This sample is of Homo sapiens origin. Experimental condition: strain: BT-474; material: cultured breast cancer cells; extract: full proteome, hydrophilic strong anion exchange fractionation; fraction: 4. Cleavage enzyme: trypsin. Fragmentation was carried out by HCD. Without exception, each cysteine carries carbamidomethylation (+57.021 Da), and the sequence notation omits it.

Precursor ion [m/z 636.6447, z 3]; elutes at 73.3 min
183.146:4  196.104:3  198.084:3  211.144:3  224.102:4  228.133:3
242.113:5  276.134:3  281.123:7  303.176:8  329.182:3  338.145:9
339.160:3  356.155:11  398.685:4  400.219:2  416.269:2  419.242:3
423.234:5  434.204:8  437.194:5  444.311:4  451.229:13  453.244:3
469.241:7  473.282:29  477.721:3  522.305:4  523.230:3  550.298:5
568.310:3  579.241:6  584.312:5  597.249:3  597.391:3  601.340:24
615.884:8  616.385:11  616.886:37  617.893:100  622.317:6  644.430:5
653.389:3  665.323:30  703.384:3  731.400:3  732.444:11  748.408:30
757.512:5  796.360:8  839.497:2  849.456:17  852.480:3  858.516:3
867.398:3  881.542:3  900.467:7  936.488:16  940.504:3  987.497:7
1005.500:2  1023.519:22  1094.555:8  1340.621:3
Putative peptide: [+43.0058]-PTGGIVDMASSTFQGIQR 0.99
Modified residues: carbamylation on the N-terminus; Formula: C80H130N24O28S; Source protein: Intermembrane lipid transfer protein VPS13C (VPS13C, Q709C8); Species: Homo sapiens; Observed mass: 1906.912 Da; Residues the ladder does not order: P1-T2, D7-M8, G15-I16, Q17-R18
Explained peaks:
224.102,b2-H2O+
228.133,int. GGI
242.113,b2+
276.134,int. FQ
281.123,b3-H2O+
303.176,y2+
329.182,int. TGGI
338.145,b4-H2O+
356.155,b4+
434.204,int. TFQG
451.229,b5-H2O+
469.241,b5+
473.282,y4+
550.298,b6-H2O+
568.310,b6+
584.312,y5-NH3+
601.340,y5+
665.323,b7-H2O+
748.408,y6+
796.360,b8-H2O+
849.456,y7+
867.398,b9-H2O+
936.488,y8+
1005.500,y9-H2O+
1023.519,y9+
1094.555,y10+
1340.621,y12+